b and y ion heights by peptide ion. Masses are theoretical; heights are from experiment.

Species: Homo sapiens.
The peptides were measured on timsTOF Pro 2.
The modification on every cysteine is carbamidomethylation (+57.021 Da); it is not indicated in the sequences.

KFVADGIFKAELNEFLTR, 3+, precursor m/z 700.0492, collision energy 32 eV
[1367.732,29] y(11)
[1220.663,86] y(10)
[1092.568,58] y(9)
[1021.531,75] y(8)
[985.523,39] y(17)^2
[911.991,37] b(16)^2
[911.989,95] y(16)^2
[892.489,36] y(7)
[878.477,61] b(8)
[862.454,17] y(15)^2
[779.405,42] y(6)
[769.422,85] y(13)^2
[731.409,19] b(7)
[684.370,68] y(11)^2
[665.362,53] y(5)
[660.372,83] b(12)^2
[610.835,69] y(10)^2
[603.830,100] b(11)^2
[561.303,39] b(5)
[539.308,83] b(10)^2
[536.319,76] y(4)
[511.269,61] y(8)^2
[389.251,78] y(3)
[375.239,71] b(3)
[276.171,41] b(2)

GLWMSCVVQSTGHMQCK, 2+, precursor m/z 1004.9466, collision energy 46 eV
[1652.701,14] y(14)
[1521.661,36] y(13)
[1434.629,49] y(12)
[1274.598,14] y(11)
[1175.530,71] y(10)
[1076.461,19] y(9)
[948.403,19] y(8)
[933.432,51] b(8)
[861.371,52] y(7)
[834.364,81] b(7)
[760.323,46] y(6)
[735.295,33] b(6)
[703.301,38] y(5)
[575.265,84] b(5)
[566.242,84] y(4)
[488.233,38] b(4)
[435.202,38] y(3)
[357.192,100] b(3)
[307.143,70] y(2)

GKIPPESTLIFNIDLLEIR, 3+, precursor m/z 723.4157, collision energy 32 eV
[1183.672,14] b(11)
[1132.636,53] y(9)
[985.568,37] y(8)
[935.520,33] y(16)^2
[923.520,41] b(9)
[763.417,14] b(14)^2
[758.441,73] y(6)
[643.414,84] y(5)
[592.340,33] b(11)^2
[530.330,32] y(4)
[518.805,100] b(10)^2
[417.246,69] y(3)

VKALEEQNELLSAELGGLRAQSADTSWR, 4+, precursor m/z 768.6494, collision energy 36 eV
[1554.801,27] b(14)
[1425.758,17] b(13)
[1354.721,19] b(12)
[1312.680,26] b(25)^2
[1267.689,27] b(11)
[1262.156,59] b(24)^2
[1154.605,77] b(10)
[1137.577,21] y(21)^2
[1080.556,6] y(20)^2
[1041.521,43] b(9)
[1021.470,13] y(9)
[1016.035,54] y(19)^2
[959.492,74] y(18)^2
[950.433,12] y(8)
[912.479,35] b(8)
[902.950,94] y(17)^2
[859.434,45] y(16)^2
[834.446,24] b(15)^2
[823.916,28] y(15)^2
[822.374,6] y(7)
[798.436,30] b(7)
[777.904,23] b(14)^2
[759.395,73] y(14)^2
[735.342,23] y(6)
[713.383,15] b(13)^2
[702.853,100] y(13)^2
[674.342,26] y(12)^2
[670.377,30] b(6)
[664.305,13] y(5)
[645.831,27] y(11)^2
[634.348,7] b(11)^2
[589.289,15] y(10)^2
[577.806,38] b(10)^2
[549.278,76] y(4)
[541.334,24] b(5)
[521.264,25] b(9)^2
[456.743,13] b(8)^2
[448.230,27] y(3)
[412.292,18] b(4)
[361.198,45] y(2)

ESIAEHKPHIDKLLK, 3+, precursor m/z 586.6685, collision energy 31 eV
[1091.693,13] y(9)
[963.599,68] y(8)
[814.978,64] y(14)^2
[795.400,52] b(7)
[771.462,29] y(13)^2
[749.904,73] b(13)^2
[729.487,30] y(6)
[714.920,57] y(12)^2
[679.401,56] y(11)^2
[614.880,65] y(10)^2
[546.350,100] y(9)^2
[501.376,89] y(4)
[482.303,51] y(8)^2
[433.777,69] y(7)^2
[401.203,15] b(4)
[373.281,58] y(3)
[365.247,100] y(6)^2
[260.197,61] y(2)

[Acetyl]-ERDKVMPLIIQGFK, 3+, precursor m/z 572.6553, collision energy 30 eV
[1124.613,29] b(9)
[1011.529,23] b(8)
[898.445,29] b(7)
[818.513,38] y(7)
[705.429,41] y(6)
[592.345,100] y(5)
[479.261,81] y(4)
[443.188,36] b(3)

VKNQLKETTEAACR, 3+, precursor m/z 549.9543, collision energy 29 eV
[1065.499,61] y(9)
[937.404,30] y(8)
[808.362,14] y(7)
[710.846,58] y(12)^2
[707.314,17] y(6)
[606.266,64] y(5)
[589.795,94] y(10)^2
[477.224,100] y(4)
[470.272,14] b(4)
[406.187,68] y(3)

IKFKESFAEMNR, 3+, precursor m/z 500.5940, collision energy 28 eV
[1258.589,37] y(10)
[1111.520,48] y(9)
[983.425,46] y(8)
[951.530,36] b(8)
[854.383,10] y(7)
[767.350,13] y(6)
[693.845,22] y(11)^2
[629.798,44] y(10)^2
[620.282,58] y(5)
[606.310,47] b(10)^2
[556.264,67] y(9)^2
[549.245,100] y(4)
[420.202,70] y(3)
[323.700,23] b(5)^2
[310.645,22] y(5)^2
[289.162,34] y(2)

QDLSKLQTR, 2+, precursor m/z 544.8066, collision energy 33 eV
[960.547,29] y(8)
[845.520,48] y(7)
[732.436,13] y(6)
[685.388,80] b(6)
[645.404,100] y(5)
[572.304,28] b(5)
[517.309,53] y(4)
[404.225,60] y(3)
[244.093,32] b(2)

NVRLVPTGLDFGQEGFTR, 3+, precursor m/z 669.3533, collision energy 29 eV
[1269.695,35] b(12)
[1212.674,64] b(11)
[1065.605,10] b(10)
[1056.474,43] y(9)
[950.578,40] b(9)
[941.448,38] y(8)
[837.494,21] b(8)
[794.379,38] y(7)
[780.473,55] b(7)
[737.358,10] y(6)
[712.844,23] y(13)^2
[635.351,35] b(12)^2
[609.299,48] y(5)
[606.840,69] b(11)^2
[582.372,100] b(5)
[533.306,73] b(10)^2
[528.741,33] y(9)^2
[483.304,61] b(4)
[480.257,26] y(4)
[475.793,21] b(9)^2
[471.227,59] y(8)^2
[423.235,30] y(3)
[419.251,20] b(8)^2
[397.693,87] y(7)^2